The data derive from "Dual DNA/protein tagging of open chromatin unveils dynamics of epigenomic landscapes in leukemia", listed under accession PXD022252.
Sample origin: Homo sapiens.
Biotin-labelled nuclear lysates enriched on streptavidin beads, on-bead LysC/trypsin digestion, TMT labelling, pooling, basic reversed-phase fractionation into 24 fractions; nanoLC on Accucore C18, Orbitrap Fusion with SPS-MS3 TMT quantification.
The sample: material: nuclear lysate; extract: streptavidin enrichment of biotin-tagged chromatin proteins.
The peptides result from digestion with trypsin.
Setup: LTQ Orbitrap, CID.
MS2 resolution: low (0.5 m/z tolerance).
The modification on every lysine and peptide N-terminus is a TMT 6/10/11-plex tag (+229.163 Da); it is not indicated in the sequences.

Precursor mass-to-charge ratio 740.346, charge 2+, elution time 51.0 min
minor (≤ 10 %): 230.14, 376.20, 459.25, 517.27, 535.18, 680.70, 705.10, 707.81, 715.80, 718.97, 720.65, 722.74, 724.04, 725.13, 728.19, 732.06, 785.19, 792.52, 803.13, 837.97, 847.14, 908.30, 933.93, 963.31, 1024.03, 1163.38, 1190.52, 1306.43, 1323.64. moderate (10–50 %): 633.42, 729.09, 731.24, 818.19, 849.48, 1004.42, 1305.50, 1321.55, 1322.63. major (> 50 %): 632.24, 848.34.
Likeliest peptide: SAEDWWWDR, 0.99
From protein: F-box/LRR-repeat protein 6 (FBXL6, Q8N531)
Protein positions: 21-29
Interpreted peaks:
mz,ion
848.34,y5
963.31,y6
1163.38,y8
517.27,b3
632.24,b4
818.19,b5
1004.42,b6
1190.52,b7
1305.50,b8
459.25,y3-NH3
731.24,prec-H2O 2+
633.42,b4 iso1
849.48,y5 iso1
1306.43,b8 iso1